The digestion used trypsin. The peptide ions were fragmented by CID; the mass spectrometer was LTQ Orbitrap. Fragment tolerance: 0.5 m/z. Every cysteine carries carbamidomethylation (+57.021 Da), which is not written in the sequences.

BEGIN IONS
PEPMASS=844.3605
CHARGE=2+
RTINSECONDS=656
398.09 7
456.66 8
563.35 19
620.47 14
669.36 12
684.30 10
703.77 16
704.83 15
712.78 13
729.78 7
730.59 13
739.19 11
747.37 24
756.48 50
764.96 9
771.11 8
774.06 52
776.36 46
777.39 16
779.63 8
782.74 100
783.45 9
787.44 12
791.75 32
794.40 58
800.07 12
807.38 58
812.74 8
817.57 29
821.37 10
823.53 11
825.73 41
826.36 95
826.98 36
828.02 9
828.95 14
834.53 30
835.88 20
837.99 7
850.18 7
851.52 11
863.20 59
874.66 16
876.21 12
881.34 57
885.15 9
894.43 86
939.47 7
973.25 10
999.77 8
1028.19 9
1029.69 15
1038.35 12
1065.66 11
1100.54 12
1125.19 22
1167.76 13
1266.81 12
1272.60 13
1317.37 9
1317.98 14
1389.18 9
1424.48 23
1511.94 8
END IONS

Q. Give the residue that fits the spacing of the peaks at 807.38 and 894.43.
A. Measured gap 87.05 versus residue mass 87.03: a match to serine (S).

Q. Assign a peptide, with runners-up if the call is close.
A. NTSLM(+15.99)SGSSPSSNSASAS
ID confidence: very high, 99%

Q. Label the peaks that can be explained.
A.
  398.09 b4-H2O
  563.35 b5
  776.36 b8-H2O
  794.40 b8
  807.38 y9
  881.34 b9
  894.43 y10
  1038.35 y12
  1065.66 b11
  1272.60 y14
  1424.48 b15

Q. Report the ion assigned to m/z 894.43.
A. Peak at m/z 894.43, assigned y10: the last 10 residues (SPSSNSASAS), charge 1+.

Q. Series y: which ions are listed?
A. y9, y10, y12 and y14.